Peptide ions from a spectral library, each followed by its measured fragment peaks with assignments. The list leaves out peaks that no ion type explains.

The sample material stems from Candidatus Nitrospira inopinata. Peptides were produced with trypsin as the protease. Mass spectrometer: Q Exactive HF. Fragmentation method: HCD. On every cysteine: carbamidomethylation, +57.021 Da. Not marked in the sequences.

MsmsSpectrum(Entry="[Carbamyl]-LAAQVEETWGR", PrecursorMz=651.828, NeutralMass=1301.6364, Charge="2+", ions=[
    (101.072,87,"immonium Q"),
    (115.087,84,"int. AA-CO"),
    (129.103,549,"a1"),
    (143.082,103,"int. AA"),
    (157.098,676,"b1"),
    (159.092,143,"immonium W"),
    (175.119,288,"y1"),
    (200.103,235,"int. AQ"),
    (200.140,63,"a2"),
    (228.135,999,"b2"),
    (232.141,224,"y2"),
    (271.141,166,"int. AAQ"),
    (299.172,398,"b3"),
    (418.221,111,"y3"),
    (427.232,80,"b4"),
    (493.739,111,"y8-H2O++"),
    (519.268,209,"y4"),
    (526.300,68,"b5"),
    (648.311,316,"y5"),
    (759.342,84,"y6-H2O"),
    (766.375,360,"b7-H2O"),
    (777.354,680,"y6"),
    (876.422,740,"y7"),
    (986.472,101,"y8-H2O"),
    (987.457,168,"y8-NH3"),
    (1004.481,341,"y8"),
    (1075.518,200,"y9"),
    (1146.557,254,"y10")
])
Estimated confidence: fairly high

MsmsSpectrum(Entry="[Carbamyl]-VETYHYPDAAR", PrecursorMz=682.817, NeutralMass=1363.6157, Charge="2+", ions=[
    (110.072,775,"immonium H"),
    (115.087,282,"a1"),
    (136.076,298,"immonium Y"),
    (143.082,377,"b1"),
    (175.119,564,"y1"),
    (213.087,125,"int. PD"),
    (272.124,244,"b2"),
    (273.135,174,"int. YH-CO"),
    (301.130,258,"int. YH"),
    (317.194,568,"y3"),
    (355.162,337,"b3-H2O"),
    (373.171,182,"b3"),
    (415.202,340,"y7++"),
    (518.226,106,"b4-H2O"),
    (529.274,999,"y5"),
    (547.258,163,"y9++"),
    (602.773,128,"y10-H2O++"),
    (611.778,115,"y10++"),
    (645.296,452,"a5"),
    (673.295,106,"b5"),
    (692.337,859,"y6"),
    (829.396,724,"y7"),
    (992.460,269,"y8"),
    (1093.508,153,"y9")
])
Estimated confidence: fairly high

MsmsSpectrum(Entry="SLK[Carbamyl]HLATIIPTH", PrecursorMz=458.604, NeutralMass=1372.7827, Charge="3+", ions=[
    (110.072,373,"immonium H"),
    (156.077,999,"y1"),
    (171.113,44,"int. PT-CO"),
    (173.129,515,"a2"),
    (177.593,44,"y3++"),
    (183.113,67,"b2-H2O"),
    (187.145,102,"int. TI-CO"),
    (199.108,41,"int. PT"),
    (201.124,204,"b2"),
    (215.140,50,"int. TI"),
    (223.156,33,"int. HL-CO"),
    (239.114,91,"y2-H2O"),
    (251.151,59,"int. HL"),
    (257.125,229,"y2"),
    (336.167,110,"y3-H2O"),
    (354.178,962,"y3"),
    (372.225,34,"b3"),
    (388.725,34,"b7-H2O++"),
    (467.262,238,"y4"),
    (492.257,83,"b4-NH3"),
    (501.791,32,"y9++"),
    (509.284,112,"b4"),
    (605.342,84,"b5-NH3"),
    (622.367,56,"b5"),
    (676.379,61,"b6-NH3"),
    (681.396,32,"y6"),
    (693.406,44,"b6"),
    (752.433,31,"y7"),
    (776.442,95,"b7-H2O"),
    (777.430,70,"b7-NH3"),
    (794.455,40,"b7"),
    (889.527,34,"b8-H2O")
])
Estimated confidence: fairly high

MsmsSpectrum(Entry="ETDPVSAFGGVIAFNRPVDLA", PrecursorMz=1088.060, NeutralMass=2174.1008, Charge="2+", ions=[
    (284.161,201,"int. PVS"),
    (425.167,156,"b4-H2O"),
    (502.266,123,"int. PVSAF"),
    (524.239,144,"b5-H2O"),
    (700.316,147,"b7"),
    (784.431,138,"y7"),
    (931.498,384,"y8"),
    (984.529,141,"y9-H2O"),
    (1002.540,529,"y9"),
    (1079.051,293,"p-H2O++"),
    (1115.628,537,"y10"),
    (1271.718,274,"y12"),
    (1328.738,999,"y13"),
    (1475.804,699,"y14"),
    (1546.840,331,"y15"),
    (1633.869,583,"y16")
])
Estimated confidence: high